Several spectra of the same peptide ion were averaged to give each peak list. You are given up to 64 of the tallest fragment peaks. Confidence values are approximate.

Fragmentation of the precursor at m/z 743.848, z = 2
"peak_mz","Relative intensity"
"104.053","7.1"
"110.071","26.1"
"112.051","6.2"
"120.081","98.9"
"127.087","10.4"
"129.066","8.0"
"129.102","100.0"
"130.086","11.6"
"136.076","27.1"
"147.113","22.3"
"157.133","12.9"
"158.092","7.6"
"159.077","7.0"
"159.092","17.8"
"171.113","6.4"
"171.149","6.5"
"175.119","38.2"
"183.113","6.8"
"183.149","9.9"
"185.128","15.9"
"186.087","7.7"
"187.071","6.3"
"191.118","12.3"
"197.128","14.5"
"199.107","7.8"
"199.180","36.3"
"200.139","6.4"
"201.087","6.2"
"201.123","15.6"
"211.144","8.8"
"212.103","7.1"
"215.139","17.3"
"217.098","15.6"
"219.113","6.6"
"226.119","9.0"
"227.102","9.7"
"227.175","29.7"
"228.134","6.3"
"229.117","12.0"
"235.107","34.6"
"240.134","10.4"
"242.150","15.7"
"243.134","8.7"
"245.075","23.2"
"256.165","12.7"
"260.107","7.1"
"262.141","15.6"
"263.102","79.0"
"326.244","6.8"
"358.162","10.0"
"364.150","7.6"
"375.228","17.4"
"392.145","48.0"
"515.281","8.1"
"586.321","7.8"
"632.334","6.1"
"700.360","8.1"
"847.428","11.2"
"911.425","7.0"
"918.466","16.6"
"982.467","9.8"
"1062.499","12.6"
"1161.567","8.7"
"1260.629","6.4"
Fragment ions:
- y1 +K, 147.113
- y2 +D, 262.141
- y3 +L, 375.228
- y8, 911.425
- y9 +A, 982.467
- b2 +FD, 263.102
- b3 +E, 392.145
- y1-H2O, 129.102
- y1-NH3, 130.086
- y5-CH4SO, 515.281
- y6-CH4SO, 586.321
- y7-CH4SO, 700.360
- y8-CH4SO, 847.428
- y9-CH4SO, 918.466
- b11-CH4SO, 1161.567
- a2, 235.107
- a3, 364.150
- int(DEI), 358.162
- imm M, 104.053
- imm F, 120.081
Possible peptides: {"FDEIAFNAGM(ox)LDK": "99%"}
Elemental formula: C66H99N15O22S
Bond coverage: 7 of 12
Source protein: Multifunctional Ser/Thr-tRNA deacylase ProXp-y (proXp-y, P64483)
Residues whose order the peaks leave open: F1-D2, F6-M10

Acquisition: This one is from Escherichia coli. Ion dissociation was performed by HCD.